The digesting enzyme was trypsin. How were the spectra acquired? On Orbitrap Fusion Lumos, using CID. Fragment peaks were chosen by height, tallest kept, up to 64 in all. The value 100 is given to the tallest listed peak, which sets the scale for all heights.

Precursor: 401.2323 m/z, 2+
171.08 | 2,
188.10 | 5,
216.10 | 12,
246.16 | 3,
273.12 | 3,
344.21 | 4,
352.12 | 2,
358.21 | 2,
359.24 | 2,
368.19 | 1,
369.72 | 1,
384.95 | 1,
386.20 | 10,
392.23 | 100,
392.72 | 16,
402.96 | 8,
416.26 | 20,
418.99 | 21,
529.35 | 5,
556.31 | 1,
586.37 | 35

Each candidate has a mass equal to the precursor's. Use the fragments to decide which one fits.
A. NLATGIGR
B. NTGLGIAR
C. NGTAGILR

Final answer: B, NTGLGIAR.

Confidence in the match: 99%
Fragment ions:
mz,ion
188.10,a2
216.10,b2
246.16,y2
273.12,b3
344.21,y7++
358.21,a4
359.24,y3
368.19,b4-H2O
386.20,b4
392.23,precursor-H2O++
392.72,precursor-NH3++
416.26,y4
529.35,y5
556.31,b6
586.37,y6